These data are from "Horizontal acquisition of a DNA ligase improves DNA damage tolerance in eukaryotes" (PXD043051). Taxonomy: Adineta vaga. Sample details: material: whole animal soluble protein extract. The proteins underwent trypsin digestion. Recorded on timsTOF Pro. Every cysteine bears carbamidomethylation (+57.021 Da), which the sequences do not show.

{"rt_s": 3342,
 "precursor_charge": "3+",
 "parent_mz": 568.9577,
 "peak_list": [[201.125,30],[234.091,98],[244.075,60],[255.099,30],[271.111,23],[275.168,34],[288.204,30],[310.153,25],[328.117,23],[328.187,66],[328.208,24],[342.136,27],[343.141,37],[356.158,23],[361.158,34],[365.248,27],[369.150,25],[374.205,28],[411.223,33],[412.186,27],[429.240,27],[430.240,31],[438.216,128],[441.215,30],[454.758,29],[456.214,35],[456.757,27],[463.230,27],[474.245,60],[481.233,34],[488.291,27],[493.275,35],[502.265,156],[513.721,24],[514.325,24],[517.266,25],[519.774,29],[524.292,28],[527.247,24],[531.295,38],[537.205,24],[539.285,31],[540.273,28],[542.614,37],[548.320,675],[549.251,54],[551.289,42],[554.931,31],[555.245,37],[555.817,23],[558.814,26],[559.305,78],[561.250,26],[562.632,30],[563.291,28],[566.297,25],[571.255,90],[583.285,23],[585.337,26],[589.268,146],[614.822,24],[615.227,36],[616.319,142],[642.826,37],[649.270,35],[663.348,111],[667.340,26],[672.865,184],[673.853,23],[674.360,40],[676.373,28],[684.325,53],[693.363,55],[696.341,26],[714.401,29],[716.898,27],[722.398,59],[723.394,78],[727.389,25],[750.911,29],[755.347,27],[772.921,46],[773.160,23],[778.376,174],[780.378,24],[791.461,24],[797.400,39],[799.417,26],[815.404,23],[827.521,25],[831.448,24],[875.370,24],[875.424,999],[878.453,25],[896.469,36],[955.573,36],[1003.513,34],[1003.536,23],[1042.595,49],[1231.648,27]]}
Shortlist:
1. CTVIDIKPDDPYLR: 0.99
Modifications: only the fixed ones | Precursor error: -2.3 ppm | Share of listed intensity explained: 60% | Cleavages seen: 11 of 13 | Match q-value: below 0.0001 | Order taken from the database: P11-Y12, L13-R14
Ion assignments:
201.125  internal TV
234.091  a2
244.075  b2-H2O
288.204  y2
328.117  internal PDD
328.187  internal VID
343.141  b3-H2O
361.158  b3
438.216  y7(2+)
474.245  b4
502.265  y8(2+)
531.295  y4-NH3
548.320  y4
558.814  y9(2+)
563.291  p-NH3(3+)
571.255  b5-H2O
589.268  b5
616.319  y10(2+)
663.348  y5
672.865  y11(2+)
722.398  y12(2+)
772.921  y13(2+)
778.376  y6
875.424  y7
1003.513  y8
1231.648  y10